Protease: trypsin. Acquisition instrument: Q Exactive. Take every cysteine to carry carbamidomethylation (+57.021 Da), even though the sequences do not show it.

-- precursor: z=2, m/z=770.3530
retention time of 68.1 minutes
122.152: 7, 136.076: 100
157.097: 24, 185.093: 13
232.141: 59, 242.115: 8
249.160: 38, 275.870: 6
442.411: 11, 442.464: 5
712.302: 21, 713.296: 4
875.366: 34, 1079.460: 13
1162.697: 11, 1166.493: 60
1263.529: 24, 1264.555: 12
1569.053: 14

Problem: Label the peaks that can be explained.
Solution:
232.141  y2
712.302  y6
875.366  y7
1079.460  y9
1166.493  y10
1263.529  y11
249.160  a2
157.097  int(PS-CO)
185.093  int(PS)
136.076  immonium Y

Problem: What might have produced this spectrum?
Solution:
#1 YLPSGFYSMFN[+0.9840]GR 0.98

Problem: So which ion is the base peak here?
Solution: At m/z 136.076 the ion is immonium Y, which denotes the immonium ion of tyrosine.